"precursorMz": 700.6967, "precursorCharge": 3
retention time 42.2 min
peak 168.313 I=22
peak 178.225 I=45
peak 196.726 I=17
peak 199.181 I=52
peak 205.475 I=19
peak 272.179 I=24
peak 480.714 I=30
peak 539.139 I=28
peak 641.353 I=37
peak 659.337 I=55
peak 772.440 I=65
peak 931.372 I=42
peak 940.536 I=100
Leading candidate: LLSSSPLM(+15.99)SNNPALQEQVR
Probability correct: 0.60
Measured neutral mass: 2099.068 Da
Ions assigned: 659.337 -> y5; 772.440 -> y6; 940.536 -> y8; 199.181 -> a2

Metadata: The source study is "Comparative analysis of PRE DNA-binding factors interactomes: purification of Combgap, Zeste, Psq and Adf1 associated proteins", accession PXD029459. The sample was sourced from Drosophila melanogaster. Conditions of this sample: strain: S2 cells; material: nuclear extract; extract: immunoprecipitation eluate. enzyme=trypsin. Instrument for these spectra: Orbitrap Fusion Lumos.